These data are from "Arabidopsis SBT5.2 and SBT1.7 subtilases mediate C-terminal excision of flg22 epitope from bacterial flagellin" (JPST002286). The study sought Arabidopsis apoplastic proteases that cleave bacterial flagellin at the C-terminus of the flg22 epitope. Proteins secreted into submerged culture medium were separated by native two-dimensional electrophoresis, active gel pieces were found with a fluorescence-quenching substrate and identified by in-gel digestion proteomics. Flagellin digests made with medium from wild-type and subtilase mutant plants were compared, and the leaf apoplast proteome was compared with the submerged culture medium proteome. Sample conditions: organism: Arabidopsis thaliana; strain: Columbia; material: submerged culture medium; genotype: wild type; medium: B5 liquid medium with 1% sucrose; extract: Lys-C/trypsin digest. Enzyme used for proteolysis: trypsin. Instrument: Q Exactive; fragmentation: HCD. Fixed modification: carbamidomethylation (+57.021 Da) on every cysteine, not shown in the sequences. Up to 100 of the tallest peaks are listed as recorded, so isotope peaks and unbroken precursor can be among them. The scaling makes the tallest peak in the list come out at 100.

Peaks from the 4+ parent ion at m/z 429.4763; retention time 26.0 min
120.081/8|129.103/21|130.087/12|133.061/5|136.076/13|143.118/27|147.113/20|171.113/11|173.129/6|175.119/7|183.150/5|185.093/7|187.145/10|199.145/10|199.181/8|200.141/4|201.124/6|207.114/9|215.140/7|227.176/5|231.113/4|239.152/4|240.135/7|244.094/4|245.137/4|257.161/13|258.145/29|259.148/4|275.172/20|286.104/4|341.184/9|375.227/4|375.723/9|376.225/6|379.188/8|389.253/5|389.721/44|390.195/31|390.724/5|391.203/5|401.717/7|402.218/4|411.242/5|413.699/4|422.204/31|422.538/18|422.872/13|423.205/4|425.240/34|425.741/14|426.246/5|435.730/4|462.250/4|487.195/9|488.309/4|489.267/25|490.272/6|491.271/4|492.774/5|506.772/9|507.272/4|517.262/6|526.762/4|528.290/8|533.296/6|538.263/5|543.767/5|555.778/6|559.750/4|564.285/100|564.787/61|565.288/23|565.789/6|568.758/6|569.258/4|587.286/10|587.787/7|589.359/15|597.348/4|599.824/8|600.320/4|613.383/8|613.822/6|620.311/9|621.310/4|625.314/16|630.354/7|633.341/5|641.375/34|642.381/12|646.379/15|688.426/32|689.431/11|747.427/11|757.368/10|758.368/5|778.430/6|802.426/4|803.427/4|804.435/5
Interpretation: GRVNTLHAYDVVDQK
ID confidence: near certain
Next best: none
Modifications: none
Error: -2.2 ppm
Explained intensity: 55%
Bonds covered: 10 of 14
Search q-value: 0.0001
Interpreted peaks: [(129.103, "y1-H2O"), (130.087, "y1-NH3"), (136.076, "Y immonium"), (147.113, "y1"), (187.145, "internal TL-CO"), (199.145, "internal VV"), (215.140, "internal TL"), (244.094, "internal DQ"), (245.137, "y4²⁺"), (257.161, "y2-H2O"), (258.145, "y2-NH3"), (259.148, "y2-NH3 isotope"), (275.172, "y2"), (389.721, "b7²⁺"), (390.195, "y3"), (425.240, "b8²⁺"), (425.741, "b8²⁺ isotope"), (426.246, "b8²⁺ 2nd isotope"), (487.195, "internal HAYD"), (489.267, "y4"), (490.272, "y4 isotope"), (491.271, "y4 2nd isotope"), (506.772, "b9²⁺"), (507.272, "b9²⁺ isotope"), (528.290, "b5"), (564.285, "b10²⁺"), (564.787, "b10²⁺ isotope"), (565.288, "b10²⁺ 2nd isotope"), (565.789, "b10²⁺ 3rd isotope"), (613.383, "a6"), (613.822, "b11²⁺"), (641.375, "b6"), (642.381, "b6 isotope"), (778.430, "b7")]